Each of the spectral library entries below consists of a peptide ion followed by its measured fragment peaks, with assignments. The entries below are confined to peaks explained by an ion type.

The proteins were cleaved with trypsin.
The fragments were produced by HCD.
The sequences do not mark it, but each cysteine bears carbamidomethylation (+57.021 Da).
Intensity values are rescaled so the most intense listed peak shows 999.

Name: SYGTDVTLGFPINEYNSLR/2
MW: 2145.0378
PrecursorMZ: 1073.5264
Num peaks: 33
175.119 61 y1
223.108 163 a2
251.102 88 b2
256.093 43 internal-GTD-H2O
274.104 39 internal-GTD
308.124 51 b3
375.235 33 y3
391.161 34 b4-H2O
437.166 57 internal-YGTD
489.278 42 y4
506.188 97 b5-H2O
524.199 83 b5
595.269 33 a6
605.254 75 b6-H2O
623.267 39 b6
652.341 103 y5
706.302 55 b7-H2O
724.317 35 b7
781.387 46 y6
819.389 41 b8-H2O
876.404 41 b9-H2O
895.427 114 y7
1088.536 47 y9-NH3
1105.564 999 y9
1252.635 232 y10
1309.654 830 y11
1422.738 276 y12
1423.739 297 y12 13C
1523.786 430 y13
1524.789 446 y13 13C
1622.843 69 y14
1623.849 78 y14 13C
1737.896 54 y15
Est. probability: 99%

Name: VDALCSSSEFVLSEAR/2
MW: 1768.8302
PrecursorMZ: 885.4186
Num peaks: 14
201.123 145 internal-LS
215.102 457 b2
246.156 72 y2
286.141 803 b3
300.158 96 internal-DAL
462.231 114 y4
575.319 175 y5
821.452 199 y7
950.496 124 y8
1037.522 440 y9
1124.563 430 y10
1211.594 999 y11
1371.617 930 y12
1372.631 966 y12 13C
Est. probability: 99%